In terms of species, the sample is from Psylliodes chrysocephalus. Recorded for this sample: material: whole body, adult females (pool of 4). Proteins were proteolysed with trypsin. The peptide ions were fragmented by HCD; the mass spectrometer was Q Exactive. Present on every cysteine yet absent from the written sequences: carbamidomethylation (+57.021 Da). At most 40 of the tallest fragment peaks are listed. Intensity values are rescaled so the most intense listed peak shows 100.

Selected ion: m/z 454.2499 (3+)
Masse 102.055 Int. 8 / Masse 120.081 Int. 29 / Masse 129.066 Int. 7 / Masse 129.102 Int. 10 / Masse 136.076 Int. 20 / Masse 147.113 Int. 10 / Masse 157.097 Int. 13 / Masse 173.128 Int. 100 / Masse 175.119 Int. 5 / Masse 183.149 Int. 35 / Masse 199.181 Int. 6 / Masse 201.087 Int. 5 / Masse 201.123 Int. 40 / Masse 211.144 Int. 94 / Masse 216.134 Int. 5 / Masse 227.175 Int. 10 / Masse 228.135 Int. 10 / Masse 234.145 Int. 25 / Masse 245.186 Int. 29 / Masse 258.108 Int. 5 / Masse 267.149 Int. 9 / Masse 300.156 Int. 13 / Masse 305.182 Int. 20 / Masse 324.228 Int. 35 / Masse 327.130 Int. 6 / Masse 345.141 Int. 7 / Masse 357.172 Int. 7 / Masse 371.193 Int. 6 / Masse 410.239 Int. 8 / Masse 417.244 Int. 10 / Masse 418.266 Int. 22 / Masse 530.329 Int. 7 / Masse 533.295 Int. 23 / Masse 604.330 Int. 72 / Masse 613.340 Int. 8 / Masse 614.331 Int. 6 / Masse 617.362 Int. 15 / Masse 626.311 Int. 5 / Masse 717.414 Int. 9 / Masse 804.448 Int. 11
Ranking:
#1 SIVGAESIADLASK (0.99)
Chemical formula: C58H101N15O22 | Calculated monoisotopic mass: 1359.7246 Da | Precursor error: +2.4 ppm | Matched intensity: 58% | Bonds covered: 9 of 13 | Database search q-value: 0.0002 | Organism: Psylliodes chrysocephalus | Residues the ladder does not order: S1-I2, V3-E6
Annotated peaks:
102.055  immonium E
129.066  internal-GA
129.102  y1-H2O
147.113  y1
157.097  internal-VG
173.128  a2
201.087  internal-AE
201.123  b2
216.134  y2-H2O
228.135  internal-VGA
234.145  y2
258.108  internal-GAE
267.149  y5^2+
300.156  internal-IAD
305.182  y3
345.141  internal-GAES
371.193  internal-ADLA
410.239  b5-H2O
418.266  y4
533.295  y5
604.330  y6
626.311  b7-H2O
717.414  y7
804.448  y8